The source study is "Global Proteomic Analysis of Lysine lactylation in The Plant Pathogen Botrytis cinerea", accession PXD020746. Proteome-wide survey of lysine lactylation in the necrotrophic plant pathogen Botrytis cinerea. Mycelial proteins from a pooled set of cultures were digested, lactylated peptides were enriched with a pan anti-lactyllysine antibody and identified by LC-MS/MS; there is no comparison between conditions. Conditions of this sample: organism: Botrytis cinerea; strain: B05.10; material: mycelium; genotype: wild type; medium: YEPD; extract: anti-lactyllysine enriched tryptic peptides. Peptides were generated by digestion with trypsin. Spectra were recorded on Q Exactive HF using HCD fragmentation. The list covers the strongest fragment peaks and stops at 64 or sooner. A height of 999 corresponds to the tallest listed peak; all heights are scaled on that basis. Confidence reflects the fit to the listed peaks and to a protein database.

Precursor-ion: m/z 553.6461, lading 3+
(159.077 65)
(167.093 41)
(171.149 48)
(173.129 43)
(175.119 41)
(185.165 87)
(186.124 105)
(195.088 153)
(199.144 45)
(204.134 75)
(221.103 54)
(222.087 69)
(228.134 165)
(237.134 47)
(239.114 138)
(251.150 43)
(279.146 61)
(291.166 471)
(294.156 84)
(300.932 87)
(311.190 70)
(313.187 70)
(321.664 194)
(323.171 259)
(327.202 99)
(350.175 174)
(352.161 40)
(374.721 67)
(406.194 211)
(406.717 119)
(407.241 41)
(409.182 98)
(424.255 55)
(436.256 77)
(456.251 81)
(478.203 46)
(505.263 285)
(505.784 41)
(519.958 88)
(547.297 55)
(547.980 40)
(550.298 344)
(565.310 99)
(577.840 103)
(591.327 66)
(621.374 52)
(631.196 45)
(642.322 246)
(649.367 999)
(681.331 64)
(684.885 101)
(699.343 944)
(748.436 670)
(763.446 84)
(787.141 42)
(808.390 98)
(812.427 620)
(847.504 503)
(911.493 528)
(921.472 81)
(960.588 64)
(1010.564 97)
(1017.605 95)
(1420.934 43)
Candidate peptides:
* KGHINVVVIGHVDSGK: 90%
PTMs: none; Theoretical neutral mass: 1657.9264 Da; Intensity explained: 78%; Backbone bonds with an ion: 10 of 15; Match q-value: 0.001; Measured neutral mass: 1657.916 Da; Termini: one end was not made by the enzyme; Residues whose order the peaks leave open: K1-G2, H3-V6, G15-K16
Annotated peaks:
VV-CO internal: 171.15
b(2): 186.12
y(4)-NH3 2+: 195.09
VV internal: 199.14
y(2): 204.13
IN internal: 228.13
HV internal: 237.13
HI internal: 251.15
y(3): 291.17
GHV internal: 294.16
NVV internal: 313.19
y(6) 2+: 321.66
INV internal: 327.20
y(7) 2+: 350.18
HVD internal: 352.16
b(7) 2+: 374.72
y(4): 406.19
y(8) 2+: 406.72
VIGH internal: 407.24
GHVD internal: 409.18
b(8) 2+: 424.26
y(9) 2+: 456.25
y(5): 505.26
y(10) 2+: 505.78
prec-NH3 3+: 547.98
b(11) 2+: 577.84
y(6): 642.32
b(6): 649.37
y(7)-H2O: 681.33
b(13) 2+: 684.89
y(7): 699.34
b(7): 748.44
y(8): 812.43
b(8): 847.50
y(9): 911.49
b(9): 960.59
y(10): 1010.56
b(10): 1017.61